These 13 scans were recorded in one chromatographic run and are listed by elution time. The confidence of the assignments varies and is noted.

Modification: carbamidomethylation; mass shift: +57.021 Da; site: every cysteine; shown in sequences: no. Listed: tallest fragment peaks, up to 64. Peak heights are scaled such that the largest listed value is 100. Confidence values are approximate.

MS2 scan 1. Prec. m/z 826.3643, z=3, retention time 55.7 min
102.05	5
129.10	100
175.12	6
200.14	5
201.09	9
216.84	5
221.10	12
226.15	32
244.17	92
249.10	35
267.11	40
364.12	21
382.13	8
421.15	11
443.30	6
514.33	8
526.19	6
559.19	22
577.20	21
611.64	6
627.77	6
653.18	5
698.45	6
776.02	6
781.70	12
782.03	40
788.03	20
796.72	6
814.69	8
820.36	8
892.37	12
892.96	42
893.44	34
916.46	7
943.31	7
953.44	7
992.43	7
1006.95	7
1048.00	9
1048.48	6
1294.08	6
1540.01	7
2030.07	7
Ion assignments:
244.17  y2 +PK
443.30  y4 +AK
514.33  y5 +A
698.45  y7 +AL
892.96  y17^2+
1048.48  y20^2+ +GSS(ph)
267.11  b2 +EH
382.13  b3 +D
526.19  b5 +GS
129.10  y1-H2O
226.15  y2-H2O
249.10  b2-H2O
364.12  b3-H2O
421.15  b4-H2O
102.05  a1
820.36  p-H2O^3+
200.14  int(AK)
201.09  int(EA)
Top hit: EHDGSS(ph)PGNTGKENCEALAAKPK (85%)
PTMs: phosphorylation on S6 | Formula: C97H158N31O41PS | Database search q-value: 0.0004 | Stretches of unproven order: E1-H2, G4-S5, P7-E16, A17-L18, A20-K21, P22-K23

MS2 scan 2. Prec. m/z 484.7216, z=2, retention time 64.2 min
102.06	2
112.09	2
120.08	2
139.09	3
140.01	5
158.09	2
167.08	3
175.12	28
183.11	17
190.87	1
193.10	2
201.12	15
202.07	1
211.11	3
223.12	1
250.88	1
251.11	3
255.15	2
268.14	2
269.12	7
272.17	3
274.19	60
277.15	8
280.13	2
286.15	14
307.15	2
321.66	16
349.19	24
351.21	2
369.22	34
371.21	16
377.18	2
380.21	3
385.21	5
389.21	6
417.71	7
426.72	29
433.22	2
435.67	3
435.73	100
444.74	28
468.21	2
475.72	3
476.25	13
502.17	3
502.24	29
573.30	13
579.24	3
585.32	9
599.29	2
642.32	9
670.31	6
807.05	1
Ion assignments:
175.12  y1 +R
272.17  y2 +P
369.22  y3 +P
286.15  b2 +ER
433.22  b3 +F
158.09  y1-NH3
255.15  y2-NH3
351.21  y3-H2O
585.32  y5-H3PO4
371.21  y6-H3PO4^2+
268.14  b2-H2O
269.12  b2-NH3
502.24  b4-H3PO4
599.29  b5-H3PO4
102.06  a1
435.73  p-H3PO4^2+
475.72  p-H2O^2+
112.09  immonium R-NH3
120.08  immonium F
Top hit: ERFS(ph)PPR (99%)
PTMs: phosphorylation on S4 | Formula: C39H62N13O14P | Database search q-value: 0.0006 | Stretches of unproven order: E1-R2

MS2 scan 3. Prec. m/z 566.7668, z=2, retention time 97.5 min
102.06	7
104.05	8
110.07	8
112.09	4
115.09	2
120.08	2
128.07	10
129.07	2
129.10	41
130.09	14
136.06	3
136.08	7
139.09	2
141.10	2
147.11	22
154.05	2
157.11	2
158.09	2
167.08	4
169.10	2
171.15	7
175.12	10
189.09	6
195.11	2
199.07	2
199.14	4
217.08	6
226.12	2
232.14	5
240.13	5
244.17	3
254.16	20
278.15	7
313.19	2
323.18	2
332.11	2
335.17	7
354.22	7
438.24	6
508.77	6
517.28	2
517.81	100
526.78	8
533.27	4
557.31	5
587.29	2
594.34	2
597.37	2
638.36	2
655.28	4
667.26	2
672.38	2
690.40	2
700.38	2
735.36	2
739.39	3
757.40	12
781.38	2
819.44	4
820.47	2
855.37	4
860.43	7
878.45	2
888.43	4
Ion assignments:
147.11  y1 +K
278.15  y2 +M
335.17  y3 +G
254.16  b2 +RP
855.37  b7
129.10  y1-H2O
130.09  y1-NH3
781.38  y7-H3PO4
878.45  y8-H3PO4
323.18  b3-H3PO4
587.29  b5-H3PO4
667.26  b5-H2O
700.38  b6-H3PO4
757.40  b7-H3PO4
104.05  immonium M
112.09  immonium R-NH3
136.08  immonium Y
Top hit: RPS(ph)YTLGMK (90%) / RPSYT(ph)LGMK (10%)
PTMs: phosphorylation on S3 | Formula: C46H78N13O16PS | Stretches of unproven order: R1-P2, S3-L6

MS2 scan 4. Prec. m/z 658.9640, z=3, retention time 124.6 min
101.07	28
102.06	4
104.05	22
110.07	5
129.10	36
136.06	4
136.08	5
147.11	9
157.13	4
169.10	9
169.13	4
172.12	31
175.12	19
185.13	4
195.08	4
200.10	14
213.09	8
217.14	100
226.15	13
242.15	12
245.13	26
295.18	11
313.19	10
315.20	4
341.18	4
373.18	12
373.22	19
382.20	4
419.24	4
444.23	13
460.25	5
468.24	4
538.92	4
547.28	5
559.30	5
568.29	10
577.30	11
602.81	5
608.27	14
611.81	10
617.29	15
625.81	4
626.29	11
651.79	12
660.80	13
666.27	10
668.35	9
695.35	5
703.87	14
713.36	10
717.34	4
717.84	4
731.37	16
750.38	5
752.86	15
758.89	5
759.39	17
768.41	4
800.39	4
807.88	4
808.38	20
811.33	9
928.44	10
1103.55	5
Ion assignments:
175.12  y1 +R
373.22  y3 +PT
460.25  y4 +S
547.28  y5 +S
731.37  y7 +PS
626.29  y11^2+
245.13  b2 +ML
444.23  b4 +QA
617.29  y6-NH3
713.36  y7-H2O
800.39  y8-H3PO4
577.30  y11-H3PO4^2+
660.80  y12-H3PO4^2+
717.34  y13-H3PO4^2+
752.86  y14-H3PO4^2+
217.14  a2
157.13  int(AI-CO)
185.13  int(AI)
200.10  int(QA)
226.15  int(PK)
242.15  int(LQ)
313.19  int(LQA)
101.07  immonium Q
104.05  immonium M
717.84  y13-H3PO4^2+ isotope
Top hit: MLQAIS(ph)PKQS(ph)PSSSPTR (95%)
PTMs: phosphorylation on S6 and phosphorylation on S10 | Formula: C76H133N23O32P2S | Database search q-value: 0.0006 | Stretches of unproven order: M1-L2, Q3-A4, I5-S6, P7-S10, P11-S12, P15-T16

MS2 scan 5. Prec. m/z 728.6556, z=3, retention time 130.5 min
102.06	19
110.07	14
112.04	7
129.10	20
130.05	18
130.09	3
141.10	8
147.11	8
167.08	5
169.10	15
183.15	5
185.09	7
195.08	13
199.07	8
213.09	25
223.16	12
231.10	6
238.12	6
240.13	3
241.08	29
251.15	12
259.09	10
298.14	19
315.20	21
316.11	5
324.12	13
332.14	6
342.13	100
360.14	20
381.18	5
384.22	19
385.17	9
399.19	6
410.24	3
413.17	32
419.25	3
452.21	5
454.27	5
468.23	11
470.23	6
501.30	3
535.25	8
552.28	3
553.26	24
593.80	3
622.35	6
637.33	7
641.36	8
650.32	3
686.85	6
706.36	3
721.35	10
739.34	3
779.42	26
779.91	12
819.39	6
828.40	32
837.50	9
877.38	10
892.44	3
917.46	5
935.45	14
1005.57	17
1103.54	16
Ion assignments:
147.11  y1 +K
315.20  y3 +PA
739.34  y6 +EKS(ph)
935.45  y8 +PV
468.23  y8^2+
1103.54  y10 +PA
552.28  y10^2+
130.05  b1 +(ac)-S
259.09  b2 +E
360.14  b3 +T
129.10  y1-H2O
130.09  y1-NH3
384.22  y4-H3PO4
641.36  y6-H3PO4
419.25  y8-H3PO4^2+
1005.57  y10-H3PO4
593.80  y11-H3PO4^2+
828.40  y16-H3PO4^2+
241.08  b2-H2O
342.13  b3-H2O
413.17  b4-H2O
102.06  a1
231.10  a2
332.14  a3
141.10  int(AP-CO)
169.10  int(AP)
240.13  int(APA)
298.14  int(PAE)
399.19  int(ETAP)
454.27  int(PVEK)
470.23  int(PAETA)
622.35  int(PAPVEK)
Top hit: (ac)-SETAPAETAT(ph)PAPVEKS(ph)PAK (95%)
PTMs: acetylation on the N-terminus, phosphorylation on T10 and phosphorylation on S17 | Formula: C87H144N22O39P2 | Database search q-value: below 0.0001 | Stretches of unproven order: A4-T10, P11-A12, P13-V14, E15-S17, P18-A19

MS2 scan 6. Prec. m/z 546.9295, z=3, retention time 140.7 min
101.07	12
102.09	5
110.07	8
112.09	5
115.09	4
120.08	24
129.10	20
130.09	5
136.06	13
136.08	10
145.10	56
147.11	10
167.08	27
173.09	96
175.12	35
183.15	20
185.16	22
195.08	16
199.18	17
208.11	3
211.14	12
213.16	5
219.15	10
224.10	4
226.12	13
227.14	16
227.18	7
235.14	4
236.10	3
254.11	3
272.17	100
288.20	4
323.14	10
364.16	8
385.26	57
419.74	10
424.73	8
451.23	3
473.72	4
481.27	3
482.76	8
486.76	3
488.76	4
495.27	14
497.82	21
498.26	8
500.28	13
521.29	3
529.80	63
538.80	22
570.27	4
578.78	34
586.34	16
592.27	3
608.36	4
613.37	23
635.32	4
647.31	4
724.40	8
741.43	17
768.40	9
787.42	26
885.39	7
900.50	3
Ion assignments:
175.12  y1 +R
272.17  y2 +P
173.09  b2 +TA
608.36  y5-H3PO4
473.72  y8-H3PO4^2+
578.78  y10-H3PO4^2+
635.32  b12-H3PO4^2+
145.10  a2
112.09  immonium R-NH3
Top hit: TAVIPINGS(ph)PRT(ph)PR (90%)
PTMs: phosphorylation on S9 and phosphorylation on T12 | Formula: C64H113N21O25P2 | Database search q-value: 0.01 | Stretches of unproven order: T1-A2, V3-T12

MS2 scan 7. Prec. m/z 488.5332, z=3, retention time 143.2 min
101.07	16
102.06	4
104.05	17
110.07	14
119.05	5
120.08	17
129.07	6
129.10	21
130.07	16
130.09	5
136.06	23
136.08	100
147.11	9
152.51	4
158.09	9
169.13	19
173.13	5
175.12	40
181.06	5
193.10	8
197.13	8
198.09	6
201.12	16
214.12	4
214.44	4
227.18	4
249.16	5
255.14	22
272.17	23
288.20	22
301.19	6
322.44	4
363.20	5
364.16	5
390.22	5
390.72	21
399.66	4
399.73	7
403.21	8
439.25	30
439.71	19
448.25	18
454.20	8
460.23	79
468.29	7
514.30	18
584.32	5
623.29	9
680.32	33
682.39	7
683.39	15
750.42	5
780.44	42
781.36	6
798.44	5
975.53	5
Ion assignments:
175.12  y1 +R
272.17  y2 +P
403.21  y3 +M
460.23  y4 +G
623.29  y5 +Y
680.32  y6 +G
781.36  y7 +T
129.07  b2 +GA
158.09  y1-NH3
255.14  y2-NH3
198.09  b3-H3PO4
454.20  b6-H3PO4
101.07  a2
104.05  immonium M
136.08  immonium Y
Top hit: GAS(ph)QAGMTGYGMPR (95%)
PTMs: phosphorylation on S3 | Formula: C56H91N18O22PS2 | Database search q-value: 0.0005 | Stretches of unproven order: G1-A2, S3-M7

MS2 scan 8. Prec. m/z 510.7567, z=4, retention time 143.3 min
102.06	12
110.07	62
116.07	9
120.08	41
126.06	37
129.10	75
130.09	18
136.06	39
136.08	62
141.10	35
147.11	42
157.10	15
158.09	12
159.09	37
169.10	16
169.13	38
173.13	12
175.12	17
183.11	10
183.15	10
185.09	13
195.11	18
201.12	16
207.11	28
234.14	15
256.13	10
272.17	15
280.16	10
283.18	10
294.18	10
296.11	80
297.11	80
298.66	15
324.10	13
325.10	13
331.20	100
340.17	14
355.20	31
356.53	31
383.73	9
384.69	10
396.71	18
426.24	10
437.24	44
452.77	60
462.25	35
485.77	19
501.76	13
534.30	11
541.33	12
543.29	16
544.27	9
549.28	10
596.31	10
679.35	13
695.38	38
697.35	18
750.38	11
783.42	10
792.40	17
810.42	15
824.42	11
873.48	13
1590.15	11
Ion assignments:
147.11  y1 +K
234.14  y2 +S
331.20  y3 +P
541.33  y5 +PL
185.09  b2 +SP
256.13  b3 +A
355.20  b4 +V
129.10  y1-H2O
130.09  y1-NH3
596.31  b7-H2O
697.35  b8-H2O
157.10  a2
Top hit: SPAVATSTAAPPPPSS(ph)PLPSK (45%) / SPAVATSTAAPPPPS(ph)SPLPSK (20%) / SPAVATS(ph)TAAPPPPSSPLPSK (15%) / SPAVAT(ph)STAAPPPPSSPLPSK (5%)

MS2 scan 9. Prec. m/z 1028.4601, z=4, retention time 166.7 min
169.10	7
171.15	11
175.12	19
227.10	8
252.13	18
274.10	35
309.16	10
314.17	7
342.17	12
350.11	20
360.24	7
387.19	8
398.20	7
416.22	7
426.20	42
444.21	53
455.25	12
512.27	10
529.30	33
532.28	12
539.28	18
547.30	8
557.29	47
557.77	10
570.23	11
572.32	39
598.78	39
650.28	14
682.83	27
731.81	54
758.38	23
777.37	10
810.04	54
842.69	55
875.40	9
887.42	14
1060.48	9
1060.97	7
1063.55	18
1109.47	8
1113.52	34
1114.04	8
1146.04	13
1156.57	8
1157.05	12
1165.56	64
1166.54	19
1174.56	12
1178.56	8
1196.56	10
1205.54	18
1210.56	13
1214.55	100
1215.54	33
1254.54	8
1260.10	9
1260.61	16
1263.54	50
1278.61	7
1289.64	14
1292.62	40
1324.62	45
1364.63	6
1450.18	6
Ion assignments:
175.12  y1 +R
572.32  y5
758.38  y7 +GE
887.42  y8 +E
1113.52  y10 +PE
731.81  y13^2+ +PAT(ph)
1196.56  y11-H3PO4
598.78  y11-H3PO4^2+
1364.63  y13-H3PO4
682.83  y13-H3PO4^2+
557.77  b9-NH3^2+
350.11  int(PAT(ph))
398.20  int(PATQ)
Top hit: RYVEPPEM(ox)IGPM(ox)RPEQFSDEVEPAT(ph)PEEGEPATQR (60%)

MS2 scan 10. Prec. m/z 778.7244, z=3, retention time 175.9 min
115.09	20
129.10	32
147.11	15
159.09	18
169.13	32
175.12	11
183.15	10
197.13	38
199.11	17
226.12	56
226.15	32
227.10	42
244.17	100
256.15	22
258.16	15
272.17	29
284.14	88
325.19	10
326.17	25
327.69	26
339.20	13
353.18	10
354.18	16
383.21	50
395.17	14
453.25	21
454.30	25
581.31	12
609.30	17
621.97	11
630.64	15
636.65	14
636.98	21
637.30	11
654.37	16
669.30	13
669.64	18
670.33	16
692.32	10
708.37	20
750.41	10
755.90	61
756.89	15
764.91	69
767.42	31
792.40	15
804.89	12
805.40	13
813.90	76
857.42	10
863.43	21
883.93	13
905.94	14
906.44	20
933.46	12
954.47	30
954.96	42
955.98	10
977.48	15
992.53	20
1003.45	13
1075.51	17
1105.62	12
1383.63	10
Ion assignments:
147.11  y1 +K
244.17  y2 +P
454.30  y4 +PL
813.90  y15^2+
863.43  y16^2+ +V
670.33  y18^3+ +PW
197.13  b2 +VP
326.17  b3 +E
609.30  b5 +PW
708.37  b6 +V
129.10  y1-H2O
226.15  y2-H2O
764.91  y15-H3PO4^2+
804.89  y15-H2O^2+
805.40  b15-NH3^2+
169.13  a2
581.31  a5
383.21  int(PWV)
159.09  immonium W
Top hit: VPEPWVPPSSAPREPSS(ph)PLPK (65%) / VPEPWVPPSSAPREPS(ph)SPLPK (20%) / VPEPWVPPSS(ph)APREPSSPLPK (5%)

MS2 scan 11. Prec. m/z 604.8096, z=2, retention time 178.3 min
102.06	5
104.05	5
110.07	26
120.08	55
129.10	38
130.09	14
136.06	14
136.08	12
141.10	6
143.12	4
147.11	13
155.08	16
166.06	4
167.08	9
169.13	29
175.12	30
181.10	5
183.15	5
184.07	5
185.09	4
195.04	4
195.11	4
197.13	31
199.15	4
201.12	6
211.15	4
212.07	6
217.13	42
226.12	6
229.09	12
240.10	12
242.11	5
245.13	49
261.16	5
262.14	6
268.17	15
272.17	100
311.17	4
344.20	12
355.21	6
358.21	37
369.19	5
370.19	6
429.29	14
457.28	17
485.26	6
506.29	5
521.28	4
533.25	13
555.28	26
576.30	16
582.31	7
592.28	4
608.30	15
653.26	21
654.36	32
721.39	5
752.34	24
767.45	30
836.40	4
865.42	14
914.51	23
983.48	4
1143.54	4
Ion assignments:
175.12  y1 +R
272.17  y2 +P
653.26  y5 +AET(ph)
752.34  y6 +V
865.42  y7 +L
555.28  y9^2+ +PF
197.13  b2 +VP
344.20  b3 +F
457.28  b4 +L
355.21  y3-H3PO4
654.36  y6-H3PO4
767.45  y7-H3PO4
914.51  y8-H3PO4
506.29  y9-H3PO4^2+
169.13  a2
429.29  a4
217.13  int(PF-CO)
245.13  int(PF)
261.16  int(FL)
358.21  int(PFL)
102.06  immonium E
120.08  immonium F
Top hit: VPFLVAET(ph)PR (99%)
PTMs: phosphorylation on T8 | Formula: C53H86N13O17P | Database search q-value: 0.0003 | Stretches of unproven order: A6-T8

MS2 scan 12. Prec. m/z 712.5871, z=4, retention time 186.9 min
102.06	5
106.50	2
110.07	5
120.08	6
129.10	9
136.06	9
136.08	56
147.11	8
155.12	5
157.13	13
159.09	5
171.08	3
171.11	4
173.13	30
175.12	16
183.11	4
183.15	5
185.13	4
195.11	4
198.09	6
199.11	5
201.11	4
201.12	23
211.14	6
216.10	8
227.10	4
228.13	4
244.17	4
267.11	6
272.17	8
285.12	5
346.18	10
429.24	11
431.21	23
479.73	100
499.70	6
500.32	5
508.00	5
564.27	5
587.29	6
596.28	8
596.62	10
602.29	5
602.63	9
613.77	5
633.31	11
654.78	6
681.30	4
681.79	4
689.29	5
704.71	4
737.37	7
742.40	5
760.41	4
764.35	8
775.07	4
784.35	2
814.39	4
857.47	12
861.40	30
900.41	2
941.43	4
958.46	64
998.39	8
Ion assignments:
175.12  y1 +R
633.31  y5
764.35  y6 +M
861.40  y7 +P
431.21  y7^2+
958.46  y8 +P
479.73  y8^2+
201.12  b2 +LS
681.30  b12^2+
941.43  y8-NH3
183.11  b2-H2O
346.18  b3-H2O
173.13  a2
171.11  int(PT-CO)
183.15  int(LP-CO)
195.11  int(PP)
198.09  int(NT-H2O)
199.11  int(PT)
211.14  int(LP)
216.10  int(NT)
228.13  int(IN)
110.07  immonium H
120.08  immonium F
136.08  immonium Y
681.79  b12^2+ isotope
Top hit: LSYPPHSVS(ph)PTDINTSLPPMSSFHR (65%) / LSYPPHS(ph)VSPTDINTSLPPMSSFHR (10%)

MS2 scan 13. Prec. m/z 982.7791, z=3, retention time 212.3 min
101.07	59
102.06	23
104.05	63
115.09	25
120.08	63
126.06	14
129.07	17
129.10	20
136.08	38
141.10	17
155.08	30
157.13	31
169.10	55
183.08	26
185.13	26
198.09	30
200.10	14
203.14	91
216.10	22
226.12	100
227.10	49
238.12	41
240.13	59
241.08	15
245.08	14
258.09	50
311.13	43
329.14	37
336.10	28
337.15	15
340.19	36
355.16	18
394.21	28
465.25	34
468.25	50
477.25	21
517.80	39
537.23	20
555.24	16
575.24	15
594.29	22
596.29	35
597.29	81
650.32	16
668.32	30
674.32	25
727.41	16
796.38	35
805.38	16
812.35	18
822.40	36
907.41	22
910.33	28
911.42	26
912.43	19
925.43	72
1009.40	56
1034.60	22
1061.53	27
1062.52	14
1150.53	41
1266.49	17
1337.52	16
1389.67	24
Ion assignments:
203.14  y2 +LA
329.14  b3 +EAQ
555.24  b5 +PE
668.32  b6 +L
796.38  b7 +Q
925.43  b8 +E
1150.53  b10 +PQ
1389.67  b13 +PAA
185.13  y2-H2O
183.08  b2-H2O
311.13  b3-H2O
537.23  b5-H2O
650.32  b6-H2O
907.41  b8-H2O
102.06  a1
198.09  int(GSA-H2O)
216.10  int(GSA)
226.12  int(APG)
240.13  int(PAA)
336.10  int(PGT(ph))
337.15  int(QPE-H2O)
340.19  int(PEL)
355.16  int(QPE)
394.21  int(PQPA)
465.25  int(PQPAA)
468.25  int(QPEL)
575.24  int(PGGFSE)
597.29  int(PELQE)
101.07  immonium Q
104.05  immonium M
120.08  immonium F
Top hit: EAQPELQEPQPAAPGT(ph)PGGFSEVMGSALA (40%) / EAQPELQEPQPAAPGTPGGFS(ph)EVMGSALA (30%) / EAQPELQEPQPAAPGTPGGFSEVMGS(ph)ALA (15%)

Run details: The origin of the sample is Homo sapiens. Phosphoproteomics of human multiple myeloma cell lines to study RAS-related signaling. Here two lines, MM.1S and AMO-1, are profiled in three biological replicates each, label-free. Sample details: health: multiple myeloma; strain: AMO-1; extract: phosphopeptide enrichment (Fe3+-IMAC). The sample was digested using trypsin. Tandem mass spectra were obtained on Q Exactive Plus by means of HCD fragmentation.